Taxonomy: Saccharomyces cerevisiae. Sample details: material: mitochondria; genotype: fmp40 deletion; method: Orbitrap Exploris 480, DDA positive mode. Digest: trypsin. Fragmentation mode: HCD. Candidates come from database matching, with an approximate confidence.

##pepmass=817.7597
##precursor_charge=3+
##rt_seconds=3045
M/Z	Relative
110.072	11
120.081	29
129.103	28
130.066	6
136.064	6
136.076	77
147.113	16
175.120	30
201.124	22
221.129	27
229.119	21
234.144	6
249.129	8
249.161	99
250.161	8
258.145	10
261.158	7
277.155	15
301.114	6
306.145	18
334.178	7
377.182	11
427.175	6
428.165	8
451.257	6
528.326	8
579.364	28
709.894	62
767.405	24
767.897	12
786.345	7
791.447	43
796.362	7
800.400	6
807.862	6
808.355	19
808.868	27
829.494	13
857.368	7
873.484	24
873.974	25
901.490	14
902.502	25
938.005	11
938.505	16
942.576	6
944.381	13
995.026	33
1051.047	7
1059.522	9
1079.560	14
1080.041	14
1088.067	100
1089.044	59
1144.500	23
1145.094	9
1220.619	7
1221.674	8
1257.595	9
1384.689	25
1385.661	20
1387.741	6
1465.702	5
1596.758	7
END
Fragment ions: [(136.076, "Imm-Y"), (175.120, "y1"), (201.124, "internal IS"), (249.161, "a2"), (258.145, "internal GIS"), (277.155, "b2"), (301.114, "internal GEN"), (334.178, "b3"), (579.364, "y4"), (709.894, "y12++"), (767.405, "y13++"), (791.447, "y6"), (873.484, "y15++"), (938.005, "y16++"), (938.505, "y16++ M+1"), (995.026, "y17++"), (1051.047, "y18-NH3++"), (1079.560, "y19-NH3++"), (1088.067, "y19++")]
Leading candidate: YIGENELVDGISVRDPDYLKR, probability 99%
PTMs: none
Chemical formula: C108H171N29O36
Theoretical neutral mass: 2450.2442 Da
Error: +5.3 ppm
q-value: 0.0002
From protein: MICOS subunit MIC26 (MIC26, P50087)
Residues: 51-71
Measured neutral mass: 2450.257 Da
Order not fixed by the main ion series: Y1-I2, L7-V8, G10-D15, P16-D17, Y18-K20